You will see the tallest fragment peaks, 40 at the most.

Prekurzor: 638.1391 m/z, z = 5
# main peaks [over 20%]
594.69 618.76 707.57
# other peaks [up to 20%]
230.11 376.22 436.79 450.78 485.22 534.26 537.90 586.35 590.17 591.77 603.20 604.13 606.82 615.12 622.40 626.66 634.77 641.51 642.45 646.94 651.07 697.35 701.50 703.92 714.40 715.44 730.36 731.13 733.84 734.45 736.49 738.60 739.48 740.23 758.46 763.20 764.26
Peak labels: y1 (376.22) | b6-98^2+ (485.22) | y3 (586.35) | b3 (603.20) | b3 isotope (604.13) | parent-98^5+ (618.76) | y4-17 (697.35) | y13^3+ (707.57) | y4 (714.40) | y4 isotope (715.44) | y9-18^2+ or y14-98^3+ (730.36) | y9^2+ (739.48) | b4 or y14^3+ (763.20)
Best hit: [TMT6plex]-EEDC[Carbamidomethyl]HS[Phospho]PTSK[TMT6plex]PPK[TMT6plex]PDQPLK[TMT6plex] [95%]
Precursor mass error: -0.4 ppm; Protein: Eukaryotic translation initiation factor 4B (EIF4B, P23588); Location: 454-472; Organism: Homo sapiens

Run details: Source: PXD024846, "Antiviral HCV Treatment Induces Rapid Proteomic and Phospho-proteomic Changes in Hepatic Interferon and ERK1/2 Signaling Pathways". The sample derives from Homo sapiens. Sample conditions: material: liver biopsy; clinical group: chronic hepatitis C virus infection; treatment: before and after direct-acting antiviral therapy mixed in TMT plex. Instrument = Orbitrap Fusion. The fragment scans are low resolution (about ±0.5 m/z).